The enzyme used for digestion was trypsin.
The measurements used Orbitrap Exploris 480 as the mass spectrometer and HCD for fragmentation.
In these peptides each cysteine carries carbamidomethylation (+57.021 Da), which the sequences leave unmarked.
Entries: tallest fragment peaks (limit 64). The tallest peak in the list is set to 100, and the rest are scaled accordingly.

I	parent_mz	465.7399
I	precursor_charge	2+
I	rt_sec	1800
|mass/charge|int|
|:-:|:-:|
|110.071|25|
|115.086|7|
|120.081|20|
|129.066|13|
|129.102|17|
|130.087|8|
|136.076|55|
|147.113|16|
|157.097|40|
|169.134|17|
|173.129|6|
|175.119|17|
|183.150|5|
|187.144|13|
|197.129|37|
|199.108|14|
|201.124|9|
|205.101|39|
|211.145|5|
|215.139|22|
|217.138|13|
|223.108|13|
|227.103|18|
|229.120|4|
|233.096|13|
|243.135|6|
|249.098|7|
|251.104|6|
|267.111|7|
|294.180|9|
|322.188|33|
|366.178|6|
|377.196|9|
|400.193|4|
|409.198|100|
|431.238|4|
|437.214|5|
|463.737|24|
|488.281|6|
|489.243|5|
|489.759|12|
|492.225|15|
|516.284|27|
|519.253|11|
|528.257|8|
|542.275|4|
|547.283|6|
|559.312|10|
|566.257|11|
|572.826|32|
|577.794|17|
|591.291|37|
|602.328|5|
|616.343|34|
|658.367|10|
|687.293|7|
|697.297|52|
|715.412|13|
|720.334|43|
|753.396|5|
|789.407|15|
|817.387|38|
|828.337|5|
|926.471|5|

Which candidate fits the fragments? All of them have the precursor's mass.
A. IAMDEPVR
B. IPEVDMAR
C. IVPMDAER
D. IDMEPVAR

Result: B, IPEVDMAR.

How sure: confident, 99%
What each peak is:
m/z 175.12: y1
m/z 183.15: a2
m/z 211.15: b2
m/z 377.20: y3
m/z 400.19: y7-H2O++
m/z 409.20: y7++
m/z 492.23: y4
m/z 591.29: y5
m/z 720.33: y6
m/z 817.39: y7
Probable co-eluting peptide: TMMEDFR/2 at m/z 465.20, with b2 233.10, y2 322.19, y3 437.21, y4 566.26, y5 697.30, y6 828.34